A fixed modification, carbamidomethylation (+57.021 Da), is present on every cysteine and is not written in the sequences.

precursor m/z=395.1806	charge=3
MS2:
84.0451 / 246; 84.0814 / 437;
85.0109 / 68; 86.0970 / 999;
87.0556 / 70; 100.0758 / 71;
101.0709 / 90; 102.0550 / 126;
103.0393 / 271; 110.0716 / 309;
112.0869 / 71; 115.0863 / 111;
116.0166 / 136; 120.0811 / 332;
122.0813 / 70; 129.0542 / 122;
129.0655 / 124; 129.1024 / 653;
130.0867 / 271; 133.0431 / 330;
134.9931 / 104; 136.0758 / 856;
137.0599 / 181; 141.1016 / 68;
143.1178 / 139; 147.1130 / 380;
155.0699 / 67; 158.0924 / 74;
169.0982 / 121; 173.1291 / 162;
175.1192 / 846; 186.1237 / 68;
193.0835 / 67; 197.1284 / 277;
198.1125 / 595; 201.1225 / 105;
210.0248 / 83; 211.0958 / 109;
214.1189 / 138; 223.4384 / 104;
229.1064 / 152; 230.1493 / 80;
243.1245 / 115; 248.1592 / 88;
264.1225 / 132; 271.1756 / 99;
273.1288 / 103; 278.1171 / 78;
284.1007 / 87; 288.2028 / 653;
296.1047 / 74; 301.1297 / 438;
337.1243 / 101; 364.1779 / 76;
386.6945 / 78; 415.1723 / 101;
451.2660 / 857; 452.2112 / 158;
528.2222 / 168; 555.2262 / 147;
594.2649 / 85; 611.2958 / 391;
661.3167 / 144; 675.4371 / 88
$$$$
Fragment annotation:
mz,ion
175.1192,y1 +R
288.2028,y2 +L
451.2660,y3 +Y
611.2958,y4 +C
301.1297,b2 +YH
415.1723,b3 +N
158.0924,y1-NH3
271.1756,y2-NH3
594.2649,y4-NH3
555.2262,b5-H2O
278.1171,b5-H2O++
86.0970,Imm-L/I
87.0556,Imm-N
110.0716,Imm-H
112.0869,Imm-R-NH3
133.0431,Imm-C(cam)
136.0758,Imm-Y
Best hit: YHNGTCYLR
Match probability: 0.99
Modifications: only the fixed ones | Molecular formula: C51H74N16O15S | Precursor error: -3.4 ppm | Intensity explained: 46% | Protein match: Glutamine--tRNA ligase (GLN4, P13188) | Position in protein: 281-289 | Stretches of unproven order: Y1-H2, G4-T5

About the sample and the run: Species listed for the study: Chlamydomonas reinhardtii and Saccharomyces cerevisiae. Experimental condition: material: cell lysate; medium: full medium with 2% glucose; extract: GFP-Trap co-immunoprecipitation, on-bead tryptic digest. Digest: trypsin. Measured on Q Exactive HF. Peaks come from MaxQuant's processed lists, in which most multiply charged fragments are given as 1+.